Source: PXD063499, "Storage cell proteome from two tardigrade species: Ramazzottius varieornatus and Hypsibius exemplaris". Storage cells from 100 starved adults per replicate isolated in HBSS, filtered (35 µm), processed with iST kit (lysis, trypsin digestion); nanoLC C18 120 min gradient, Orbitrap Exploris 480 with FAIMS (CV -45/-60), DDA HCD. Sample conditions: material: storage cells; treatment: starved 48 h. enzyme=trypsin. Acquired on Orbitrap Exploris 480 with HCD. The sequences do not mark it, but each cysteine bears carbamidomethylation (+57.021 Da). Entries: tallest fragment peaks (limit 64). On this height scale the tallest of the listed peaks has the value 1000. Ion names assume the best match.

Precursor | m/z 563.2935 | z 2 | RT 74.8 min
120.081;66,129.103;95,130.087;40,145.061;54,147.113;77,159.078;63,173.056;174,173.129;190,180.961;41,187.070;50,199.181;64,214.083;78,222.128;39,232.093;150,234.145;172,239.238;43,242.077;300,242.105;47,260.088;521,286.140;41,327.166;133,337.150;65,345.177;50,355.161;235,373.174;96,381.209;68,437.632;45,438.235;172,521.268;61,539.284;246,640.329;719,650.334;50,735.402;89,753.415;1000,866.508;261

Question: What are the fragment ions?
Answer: y1 +K at 147.113; y2 +S at 234.145; y4 +GF at 438.235; y5 +T at 539.284; y6 +T at 640.329; y7 +L at 753.415; y8 +I at 866.508; b2 +DG at 173.056; b3 +S at 260.088; b4 +I at 373.174; y1-H2O at 129.103; y1-NH3 at 130.087; y5-H2O at 521.268; y7-H2O at 735.402; b3-H2O at 242.077; b4-H2O at 355.161; a2 at 145.061; a3 at 232.093; a4 at 345.177; int TG at 159.078; Imm-F at 120.081

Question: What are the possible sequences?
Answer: DGSILTTGFSK
Reliability: firm

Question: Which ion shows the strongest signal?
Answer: The ion y7 accounts for m/z 753.415: the last 7 residues (LTTGFSK), charge 1+.

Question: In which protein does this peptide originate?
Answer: Coronin (RvY_14371, A0A1D1VT24, Ramazzottius varieornatus), residues 228 to 238.